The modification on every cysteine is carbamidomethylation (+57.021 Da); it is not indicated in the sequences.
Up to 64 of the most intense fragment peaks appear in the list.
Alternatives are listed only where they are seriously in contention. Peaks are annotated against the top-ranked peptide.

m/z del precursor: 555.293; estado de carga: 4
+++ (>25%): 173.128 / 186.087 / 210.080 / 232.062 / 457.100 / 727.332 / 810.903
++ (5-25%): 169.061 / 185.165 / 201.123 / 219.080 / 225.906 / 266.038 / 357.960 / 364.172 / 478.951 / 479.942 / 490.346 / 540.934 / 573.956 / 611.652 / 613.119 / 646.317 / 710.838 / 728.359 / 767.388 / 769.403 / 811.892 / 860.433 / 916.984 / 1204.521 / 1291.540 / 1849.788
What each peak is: 169.06 [b2-NH3] | 173.13 [int. SI-CO] | 186.09 [b2] | 201.12 [int. SI] | 364.17 [y6^2] | 540.93 [y14^3] | 573.96 [y15^3] | 611.65 [y16^3] | 646.32 [y11^2] | 710.84 [y12^2] | 727.33 [y6] | 767.39 [y13^2] | 810.90 [y14^2] | 860.43 [y15^2] | 916.98 [y16^2]
Candidates:
  GQSILVSLEHEGLKPTHGCR | 0.90
PTMs: only the fixed ones | Chemical formula: C94H156N30O30S | Calculated mass: 2217.1324 Da | Explained intensity: 46% | Bonds covered: 8 of 19 | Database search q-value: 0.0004 | Observed mass: 2217.143 Da | Order taken from the database: G1-Q2, S3-I4, H10-K14, P15-R20

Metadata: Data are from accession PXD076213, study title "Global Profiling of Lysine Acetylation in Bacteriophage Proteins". SDS lysis with sonication, acetone precipitation, solubilisation in urea, RapiGest or deoxycholate, reduction and alkylation, trypsin digestion, C18 desalting, PTMScan acetyl-lysine immunoaffinity enrichment, LC-MS/MS on a Q Exactive HF. Enzyme used for proteolysis: trypsin. Acquisition: HCD on Q Exactive HF.